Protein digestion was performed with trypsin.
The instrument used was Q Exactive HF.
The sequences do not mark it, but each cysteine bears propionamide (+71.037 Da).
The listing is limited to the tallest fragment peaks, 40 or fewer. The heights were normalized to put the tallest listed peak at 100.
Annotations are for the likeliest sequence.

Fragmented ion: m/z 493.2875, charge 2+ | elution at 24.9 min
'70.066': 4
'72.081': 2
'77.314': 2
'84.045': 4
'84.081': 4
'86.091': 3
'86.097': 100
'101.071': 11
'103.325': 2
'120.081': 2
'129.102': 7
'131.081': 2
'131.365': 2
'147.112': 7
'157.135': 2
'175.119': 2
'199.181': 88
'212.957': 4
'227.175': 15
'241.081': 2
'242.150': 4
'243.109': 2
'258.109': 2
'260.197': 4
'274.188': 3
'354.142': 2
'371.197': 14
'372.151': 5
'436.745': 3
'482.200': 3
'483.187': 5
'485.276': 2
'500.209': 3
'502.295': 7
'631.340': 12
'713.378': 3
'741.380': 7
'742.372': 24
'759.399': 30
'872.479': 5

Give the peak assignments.
147.112 y(1) +K, 260.197 y(2) +L, 502.295 y(4) +NQ, 631.340 y(5) +E, 759.399 y(6) +Q, 872.479 y(7) +I, 436.745 y(7)(2+), 227.175 b(2) +LI, 129.102 y(1)-18, 485.276 y(4)-17, 742.372 y(6)-17, 371.197 y(6)-18(2+), 199.181 a(2), 242.150 internal IQ, 243.109 internal NQ, 258.109 internal QE, 354.142 internal QEN-18, 372.151 internal QEN, 500.209 internal QENQ, 84.045 Imm-E-18, 84.081 Imm-K-17, 86.097 Imm-L/I, 101.071 Imm-Q

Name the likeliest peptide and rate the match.
#1 LIQENQLK (0.98)

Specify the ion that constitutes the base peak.
m/z 86.097 represents Imm-L/I, namely the immonium ion of leucine or isoleucine.

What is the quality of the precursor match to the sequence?
The calculated m/z is 493.2875, so the error is +0.1 ppm.